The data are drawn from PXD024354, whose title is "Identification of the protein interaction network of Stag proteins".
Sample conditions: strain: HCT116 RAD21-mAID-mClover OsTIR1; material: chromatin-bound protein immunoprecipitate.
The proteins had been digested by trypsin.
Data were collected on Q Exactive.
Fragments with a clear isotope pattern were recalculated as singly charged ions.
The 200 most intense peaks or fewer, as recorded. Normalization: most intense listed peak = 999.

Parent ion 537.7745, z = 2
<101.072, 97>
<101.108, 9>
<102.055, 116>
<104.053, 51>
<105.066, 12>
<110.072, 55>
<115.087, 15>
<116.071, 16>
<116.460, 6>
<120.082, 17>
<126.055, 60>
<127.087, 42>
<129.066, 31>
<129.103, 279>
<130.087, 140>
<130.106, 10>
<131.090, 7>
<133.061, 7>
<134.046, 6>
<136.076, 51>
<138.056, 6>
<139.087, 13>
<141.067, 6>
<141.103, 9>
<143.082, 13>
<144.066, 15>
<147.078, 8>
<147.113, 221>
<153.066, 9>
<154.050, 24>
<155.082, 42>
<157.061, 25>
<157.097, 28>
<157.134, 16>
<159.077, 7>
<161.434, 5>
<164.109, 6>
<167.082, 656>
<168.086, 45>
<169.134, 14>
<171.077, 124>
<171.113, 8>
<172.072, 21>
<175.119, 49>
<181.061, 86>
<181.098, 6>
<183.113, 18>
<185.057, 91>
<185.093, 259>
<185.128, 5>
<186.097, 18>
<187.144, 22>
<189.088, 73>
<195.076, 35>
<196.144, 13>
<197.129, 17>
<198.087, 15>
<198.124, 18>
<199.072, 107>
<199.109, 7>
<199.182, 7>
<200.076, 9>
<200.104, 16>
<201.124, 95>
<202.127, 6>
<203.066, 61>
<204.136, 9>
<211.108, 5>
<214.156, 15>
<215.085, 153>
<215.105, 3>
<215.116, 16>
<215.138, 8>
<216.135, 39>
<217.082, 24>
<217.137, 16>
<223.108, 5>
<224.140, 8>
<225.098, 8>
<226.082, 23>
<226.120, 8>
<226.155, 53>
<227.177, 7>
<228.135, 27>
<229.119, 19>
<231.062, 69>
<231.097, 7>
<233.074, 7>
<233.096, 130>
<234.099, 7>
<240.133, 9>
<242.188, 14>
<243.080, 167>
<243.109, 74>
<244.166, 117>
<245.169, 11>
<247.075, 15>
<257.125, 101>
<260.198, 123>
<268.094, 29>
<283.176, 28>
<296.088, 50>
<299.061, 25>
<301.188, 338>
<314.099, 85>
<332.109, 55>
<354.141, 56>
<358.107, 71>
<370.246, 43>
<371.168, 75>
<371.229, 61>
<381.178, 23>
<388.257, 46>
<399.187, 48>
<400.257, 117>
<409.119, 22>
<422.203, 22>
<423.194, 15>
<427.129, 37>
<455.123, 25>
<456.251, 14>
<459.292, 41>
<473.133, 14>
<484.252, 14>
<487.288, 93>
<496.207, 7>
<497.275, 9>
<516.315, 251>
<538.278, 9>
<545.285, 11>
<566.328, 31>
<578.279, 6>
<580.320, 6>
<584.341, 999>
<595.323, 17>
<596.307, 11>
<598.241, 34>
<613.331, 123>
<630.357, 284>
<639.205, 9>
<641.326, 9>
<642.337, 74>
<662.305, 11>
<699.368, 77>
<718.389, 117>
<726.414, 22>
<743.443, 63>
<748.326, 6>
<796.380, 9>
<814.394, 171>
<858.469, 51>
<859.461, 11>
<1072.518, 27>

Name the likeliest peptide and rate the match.
ESDLNGAQIK
ID confidence: 0.99
Could also be: n/a

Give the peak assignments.
147.113	y1
260.198	y2
388.257	y3
459.292	y4
516.315	y5
630.357	y6
743.443	y7
858.469	y8
217.082	b2
332.109	b3
129.103	y1-18
130.087	y1-17
242.188	y2-18
370.246	y3-18
371.229	y3-17
613.331	y6-17
726.414	y7-17
199.072	b2-18
314.099	b3-18
102.055	a1
189.088	a2
243.109	internal-NGA
257.125	internal-GAQ
371.168	internal-NGAQ
101.072	immonium Q
101.108	immonium K
130.106	y1-18+i
131.090	y1-17+i
200.076	b2-18+i